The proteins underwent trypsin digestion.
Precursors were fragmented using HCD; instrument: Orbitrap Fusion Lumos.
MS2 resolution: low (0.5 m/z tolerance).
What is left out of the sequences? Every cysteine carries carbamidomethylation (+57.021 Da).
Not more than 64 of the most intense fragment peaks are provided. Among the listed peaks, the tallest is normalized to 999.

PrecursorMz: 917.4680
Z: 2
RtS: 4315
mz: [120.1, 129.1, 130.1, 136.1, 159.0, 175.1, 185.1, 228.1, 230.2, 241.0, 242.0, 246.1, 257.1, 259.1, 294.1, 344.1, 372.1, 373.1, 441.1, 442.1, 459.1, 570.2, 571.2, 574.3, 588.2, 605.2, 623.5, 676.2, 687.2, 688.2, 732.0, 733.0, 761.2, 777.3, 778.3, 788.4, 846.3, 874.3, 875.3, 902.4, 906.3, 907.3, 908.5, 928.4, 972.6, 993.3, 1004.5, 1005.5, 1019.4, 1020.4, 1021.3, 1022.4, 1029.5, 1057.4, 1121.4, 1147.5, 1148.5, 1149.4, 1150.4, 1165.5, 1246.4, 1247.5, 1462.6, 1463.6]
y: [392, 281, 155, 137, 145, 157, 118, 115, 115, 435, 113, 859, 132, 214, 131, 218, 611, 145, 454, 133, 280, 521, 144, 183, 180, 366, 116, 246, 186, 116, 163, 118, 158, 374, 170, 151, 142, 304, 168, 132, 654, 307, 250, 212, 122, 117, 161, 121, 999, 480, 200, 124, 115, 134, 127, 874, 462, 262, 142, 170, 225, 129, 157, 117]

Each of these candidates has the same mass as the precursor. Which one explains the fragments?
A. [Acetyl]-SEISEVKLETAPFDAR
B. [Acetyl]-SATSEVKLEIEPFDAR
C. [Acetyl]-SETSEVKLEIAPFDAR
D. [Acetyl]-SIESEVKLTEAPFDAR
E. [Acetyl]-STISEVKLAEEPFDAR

Chosen: A ([Acetyl]-SEISEVKLETAPFDAR). Totals of matched b and y ions: 23 for A, 4 for B, 8 for C, 20 for D and 6 for E.

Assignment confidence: 99%
Fragment matches: y9 1019.4 | y10 1147.5 | y2 246.1 | y8 906.3 | b3 372.1 | b5-H2O 570.2 | y9 iso1 1020.4 | y10 iso1 1148.5 | b4-H2O 441.1 | b2-H2O 241.0 | Imm-F 120.1 | y7 777.3 | y5 605.2 | y8 iso1 907.3 | b4 459.1 | y6 676.2 | y11 1246.4 | a3 344.1 | b2 259.1 | b8 928.4 | b6 687.2 | y10 2+ 574.3 | b5 588.2 | y7 iso1 778.3 | y13 2+ 732.0 | y13 1462.6 | y1 175.1 | y14 2+ 788.4 | b3 iso1 373.1 | b5-H2O iso1 571.2 | b9 1057.4 | b4-H2O iso1 442.1 | y11 iso1 1247.5 | y13 iso1 1463.6 | y2-H2O 228.1 | a9 1029.5